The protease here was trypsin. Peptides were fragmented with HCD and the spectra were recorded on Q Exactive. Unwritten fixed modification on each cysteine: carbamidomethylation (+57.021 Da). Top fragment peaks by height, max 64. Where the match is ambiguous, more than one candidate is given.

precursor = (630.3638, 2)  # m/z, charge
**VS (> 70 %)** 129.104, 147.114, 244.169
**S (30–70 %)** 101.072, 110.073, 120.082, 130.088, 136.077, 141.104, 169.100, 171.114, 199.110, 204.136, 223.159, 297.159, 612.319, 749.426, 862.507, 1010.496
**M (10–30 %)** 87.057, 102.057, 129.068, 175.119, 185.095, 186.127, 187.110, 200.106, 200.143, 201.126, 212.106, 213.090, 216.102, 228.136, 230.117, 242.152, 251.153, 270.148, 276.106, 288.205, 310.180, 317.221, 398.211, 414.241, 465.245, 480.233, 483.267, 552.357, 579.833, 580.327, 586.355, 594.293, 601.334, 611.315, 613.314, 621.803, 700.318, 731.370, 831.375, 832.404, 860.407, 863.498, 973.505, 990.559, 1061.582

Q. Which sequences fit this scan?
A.
1. TPAQLYTLQPK | 99%

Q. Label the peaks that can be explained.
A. 147.114 y1; 244.169 y2; 586.355 y5; 749.426 y6; 862.507 y7; 990.559 y8; 1061.582 y9; 579.833 y10^2; 199.110 b2; 270.148 b3; 398.211 b4; 129.104 y1-H2O; 130.088 y1-NH3; 171.114 a2; 242.152 a3; 297.159 internal PAQ; 101.072 immonium Q; 136.077 immonium Y